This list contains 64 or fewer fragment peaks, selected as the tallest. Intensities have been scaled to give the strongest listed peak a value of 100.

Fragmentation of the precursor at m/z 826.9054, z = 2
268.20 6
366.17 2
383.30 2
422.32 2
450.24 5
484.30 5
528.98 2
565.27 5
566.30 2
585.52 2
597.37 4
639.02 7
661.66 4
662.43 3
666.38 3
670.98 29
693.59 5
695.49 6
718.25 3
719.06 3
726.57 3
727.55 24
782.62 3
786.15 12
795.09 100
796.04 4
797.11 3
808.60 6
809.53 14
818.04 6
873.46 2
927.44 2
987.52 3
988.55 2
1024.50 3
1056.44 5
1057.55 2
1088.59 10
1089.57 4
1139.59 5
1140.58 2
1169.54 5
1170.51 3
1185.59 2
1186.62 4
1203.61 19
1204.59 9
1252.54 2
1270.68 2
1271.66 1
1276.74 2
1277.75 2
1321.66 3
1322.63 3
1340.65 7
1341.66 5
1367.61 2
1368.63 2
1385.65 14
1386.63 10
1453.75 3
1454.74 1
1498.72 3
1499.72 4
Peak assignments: 268.20 y2 | 383.30 y3 | 450.24 b4 | 484.30 y4 | 565.27 b5 | 566.30 b5 isotope | 597.37 y5 | 666.38 b6 | 670.98 y11++ | 726.57 y6 | 727.55 y12++ | 818.04 parent-H2O++ | 927.44 b8 | 987.52 y8 | 988.55 y8 isotope | 1056.44 b9 | 1057.55 b9 isotope | 1088.59 y9 | 1089.57 y9 isotope | 1169.54 b10 | 1170.51 b10 isotope | 1185.59 y10-H2O | 1186.62 y10-NH3 | 1203.61 y10 | 1204.59 y10 isotope | 1252.54 b11-H2O | 1270.68 b11 | 1271.66 b11 isotope | 1340.65 y11 | 1341.66 y11 isotope | 1367.61 b12-H2O | 1385.65 b12 | 1386.63 b12 isotope | 1453.75 y12 | 1454.74 y12 isotope | 1498.72 b13
Matches:
#1 AQLHDTNM(ox)ELTDLK(+8), probability 99%
Mods: oxidation on M8 and a heavy SILAC label on K14
Calculated mass: 1651.7967 Da
Intensity explained: 51%
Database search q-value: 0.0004
Precursor neutral mass: 1651.796 Da
Residues the ladder does not order: A1-Q2, N7-M8

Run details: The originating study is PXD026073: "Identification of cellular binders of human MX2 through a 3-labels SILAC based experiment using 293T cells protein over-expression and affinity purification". The analysed material came from Homo sapiens. Experimental condition: strain: 293T; material: cell lysate; extract: streptavidin affinity purification. The sample was digested using trypsin. Recorded on LTQ Orbitrap Velos. Fragment masses are of low resolution, good to about 0.5 m/z.